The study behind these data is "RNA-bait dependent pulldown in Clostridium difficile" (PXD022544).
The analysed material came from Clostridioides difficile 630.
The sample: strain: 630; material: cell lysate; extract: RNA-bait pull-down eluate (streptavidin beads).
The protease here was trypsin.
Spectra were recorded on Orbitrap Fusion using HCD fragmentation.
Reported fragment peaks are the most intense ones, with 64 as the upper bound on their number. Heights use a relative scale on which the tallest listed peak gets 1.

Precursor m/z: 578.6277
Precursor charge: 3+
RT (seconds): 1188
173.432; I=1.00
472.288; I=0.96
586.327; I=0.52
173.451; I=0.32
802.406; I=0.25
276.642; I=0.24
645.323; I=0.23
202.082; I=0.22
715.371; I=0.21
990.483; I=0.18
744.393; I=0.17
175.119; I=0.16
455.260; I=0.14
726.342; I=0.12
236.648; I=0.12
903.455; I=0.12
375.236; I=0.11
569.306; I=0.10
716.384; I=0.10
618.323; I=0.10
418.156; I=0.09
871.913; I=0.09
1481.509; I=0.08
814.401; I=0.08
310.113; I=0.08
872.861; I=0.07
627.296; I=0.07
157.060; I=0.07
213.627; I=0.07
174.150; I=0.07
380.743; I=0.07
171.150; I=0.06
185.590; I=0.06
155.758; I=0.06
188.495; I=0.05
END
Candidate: SNTDKVVSTSENPSIR (confidence 0.99)
Elemental formula: C70H120N22O29
Theoretical neutral mass: 1732.8592 Da
Precursor error: +1.2 ppm
Share of listed intensity explained: 58%
Bond coverage: 12 of 15
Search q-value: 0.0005
Protein match: DNA replication protein DnaD/DnaB (dnaD, Q181Q4)
Residues: 118-133
Organism: Clostridioides difficile
Precursor neutral mass: 1732.861 Da
Order not fixed by the main ion series: S1-N2, K5-V6, S14-I15
Explained peaks:
mz,ion
175.119,y1 +R
375.236,y3 +SI
472.288,y4 +P
236.648,y4²⁺
586.327,y5 +N
715.371,y6 +E
802.406,y7 +S
903.455,y8 +T
990.483,y9 +S
716.384,y13²⁺
202.082,b2 +SN
418.156,b4 +TD
645.323,b6 +KV
744.393,b7 +V
455.260,y4-NH3
569.306,y5-NH3
814.401,b8-NH3